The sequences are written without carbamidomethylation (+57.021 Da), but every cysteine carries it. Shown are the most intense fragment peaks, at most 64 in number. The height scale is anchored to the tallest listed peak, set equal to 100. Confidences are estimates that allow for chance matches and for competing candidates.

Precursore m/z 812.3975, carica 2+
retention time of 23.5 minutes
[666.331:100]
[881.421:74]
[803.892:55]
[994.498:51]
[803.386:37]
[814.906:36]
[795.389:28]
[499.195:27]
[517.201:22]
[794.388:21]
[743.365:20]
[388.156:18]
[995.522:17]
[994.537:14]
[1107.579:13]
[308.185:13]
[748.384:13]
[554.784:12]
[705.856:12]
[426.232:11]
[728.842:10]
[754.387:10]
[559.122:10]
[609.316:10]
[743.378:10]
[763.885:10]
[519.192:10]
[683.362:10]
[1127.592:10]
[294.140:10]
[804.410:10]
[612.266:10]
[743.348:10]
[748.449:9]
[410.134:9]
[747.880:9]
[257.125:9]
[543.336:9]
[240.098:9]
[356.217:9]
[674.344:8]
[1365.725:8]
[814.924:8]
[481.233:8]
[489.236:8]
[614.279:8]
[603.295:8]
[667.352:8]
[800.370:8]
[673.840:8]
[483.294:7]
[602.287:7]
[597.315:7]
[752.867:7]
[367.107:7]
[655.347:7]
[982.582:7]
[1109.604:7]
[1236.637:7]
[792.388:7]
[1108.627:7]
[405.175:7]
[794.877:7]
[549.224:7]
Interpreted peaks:
m/z 666.331: y(5)
m/z 881.421: y(7)
m/z 803.892: prec-NH3++
m/z 994.498: y(8)
m/z 803.386: prec-H2O++
m/z 499.195: b(4)-H2O
m/z 517.201: b(4)
m/z 794.388: y(6)
m/z 1107.579: y(9)
m/z 748.384: y(12)++ isotope
m/z 426.232: internal LSQP
m/z 609.316: y(10)-H2O++
m/z 743.378: b(6)
m/z 747.880: y(12)++
m/z 257.125: internal QQ
m/z 674.344: y(11)-NH3++ isotope
m/z 489.236: y(8)-NH3++
m/z 673.840: y(11)-NH3++
m/z 483.294: internal QQLL
Ranked matches:
#1 EMQQLLSQPQHER (prob. 0.99)
Molecular formula: C67H110N22O23S | Monoisotopic mass: 1622.7835 Da | Bonds covered: 6 of 12 | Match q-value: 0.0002 | Taxon: Homo sapiens | Measured neutral mass: 1622.780 Da | Order not fixed by the main ion series: M2-Q4, P9-R13

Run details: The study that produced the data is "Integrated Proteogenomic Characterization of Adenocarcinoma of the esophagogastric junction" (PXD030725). The sample comes from Homo sapiens. Proteomic and phosphoproteomic profiling of esophagogastric junction adenocarcinoma tumors and paired normal adjacent tissues from patients. The design supports tumor versus normal adjacent tissue comparisons and comparison of proteomic subtypes among tumors. Sample details: material: esophagogastric junction tissue. Digestion: trypsin. The instrument in this experiment was autoflex.